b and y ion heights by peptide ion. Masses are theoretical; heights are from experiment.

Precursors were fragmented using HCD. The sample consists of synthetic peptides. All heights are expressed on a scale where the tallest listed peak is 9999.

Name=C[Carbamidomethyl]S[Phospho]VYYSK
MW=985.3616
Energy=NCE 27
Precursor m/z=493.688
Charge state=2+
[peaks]
147.113 = 3999 y1; 234.145 = 6699 y2; 280.639 = 200 y4^2+; 328.036 = 1300 b2; 330.174 = 100 y5^2+; 397.208 = 6298 y3; 427.105 = 1200 b3; 560.271 = 9999 y4
590.168 = 1400 b4; 659.340 = 2600 y5; 753.231 = 200 b5; 826.338 = 1000 y6

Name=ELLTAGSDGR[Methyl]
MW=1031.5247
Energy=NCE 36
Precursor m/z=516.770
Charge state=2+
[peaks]
189.135 = 700 y1; 243.134 = 5898 b2; 246.156 = 7299 y2; 356.218 = 400 b3; 361.183 = 700 y3; 448.215 = 900 y4; 457.266 = 100 b4; 505.237 = 7900 y5
576.274 = 8300 y6; 677.321 = 9999 y7; 790.405 = 4099 y8

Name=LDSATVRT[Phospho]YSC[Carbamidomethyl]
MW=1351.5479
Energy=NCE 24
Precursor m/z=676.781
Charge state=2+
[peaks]
179.048 = 9999 y1; 229.118 = 6000 b2; 266.081 = 6699 y2; 316.150 = 2800 b3; 387.187 = 1600 b4; 429.144 = 900 y3; 483.691 = 600 y7^2+; 488.235 = 1100 b5
562.726 = 2900 y9^2+; 587.304 = 1000 b6; 587.761 = 700 b10^2+; 620.239 = 1100 y10^2+; 743.405 = 2400 b7; 766.259 = 5800 y5; 865.327 = 4099 y6; 966.375 = 9901 y7
1037.412 = 2400 y8; 1087.482 = 1400 b9; 1124.444 = 6601 y9; 1174.514 = 4199 b10; 1239.471 = 1899 y10

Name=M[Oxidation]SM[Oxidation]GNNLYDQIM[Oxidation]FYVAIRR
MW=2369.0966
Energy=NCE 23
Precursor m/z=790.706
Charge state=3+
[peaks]
175.119 = 400 y1; 235.075 = 1999 b2; 258.174 = 500 y4^2+; 382.110 = 2099 b3; 389.240 = 600 y6^2+; 439.132 = 300 b4; 462.774 = 400 y7^2+; 536.292 = 600 y8^2+
553.174 = 700 b5; 656.863 = 1500 y10^2+; 714.377 = 3701 y11^2+; 780.302 = 500 b7; 795.909 = 7402 y12^2+; 852.451 = 3300 y13^2+; 909.472 = 3999 y14^2+; 966.493 = 2199 y15^2+
995.004 = 9999 y16^2+; 1068.522 = 6000 y17^2+; 1112.038 = 2199 y18^2+

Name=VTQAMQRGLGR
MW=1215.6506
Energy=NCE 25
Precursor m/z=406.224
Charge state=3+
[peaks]
175.119 = 200 y1; 201.123 = 900 b2; 279.677 = 100 y5^2+; 343.706 = 300 y6^2+; 400.219 = 400 b4; 402.246 = 100 y4; 409.227 = 800 y7^2+; 444.745 = 3701 y8^2+
508.775 = 9999 y9^2+; 559.298 = 9599 y10^2+

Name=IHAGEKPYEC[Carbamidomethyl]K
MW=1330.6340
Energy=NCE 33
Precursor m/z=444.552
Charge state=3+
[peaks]
147.113 = 1628 y1; 251.150 = 8489 b2; 307.143 = 6626 y2; 322.187 = 1745 b3; 348.655 = 7211 y5^2+; 379.209 = 465 b4; 412.702 = 930 y6^2+; 436.186 = 2558 y3
505.734 = 2094 y8^2+; 508.251 = 1047 b5; 541.253 = 7211 y9^2+; 599.249 = 4304 y4; 609.782 = 2209 y10^2+; 636.346 = 349 b6; 696.302 = 9999 y5; 824.397 = 814 y6
1010.461 = 698 y8; 1081.498 = 349 y9

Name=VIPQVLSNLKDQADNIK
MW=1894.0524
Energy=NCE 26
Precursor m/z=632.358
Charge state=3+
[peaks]
213.160 = 1429 b2; 374.240 = 238 y3; 438.271 = 238 b4; 623.325 = 476 y11^2+; 679.867 = 953 y12^2+; 729.402 = 2381 y13^2+; 793.431 = 714 y14^2+; 803.389 = 714 y7
841.957 = 9999 y15^2+

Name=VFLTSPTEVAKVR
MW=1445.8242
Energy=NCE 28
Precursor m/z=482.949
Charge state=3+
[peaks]
175.119 = 300 y1; 247.144 = 4599 b2; 274.187 = 200 y2; 286.698 = 100 y5^2+; 360.228 = 400 b3; 401.743 = 300 y7^2+; 402.282 = 300 y3; 450.269 = 8398 y8^2+
461.276 = 100 b4; 473.319 = 900 y4; 493.785 = 6801 y9^2+; 544.309 = 6699 y10^2+; 572.388 = 800 y5; 600.851 = 9999 y11^2+; 674.385 = 2500 y12^2+; 701.430 = 700 y6
802.478 = 800 y7; 899.531 = 2800 y8; 986.563 = 1400 y9; 1087.611 = 700 y10

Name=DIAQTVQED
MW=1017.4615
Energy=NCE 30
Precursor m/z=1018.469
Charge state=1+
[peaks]
134.045 = 2834 y1; 229.118 = 9833 b2; 300.155 = 6830 b3; 391.146 = 6498 y3; 428.214 = 7333 b4; 529.262 = 9999 b5; 628.330 = 2666 b6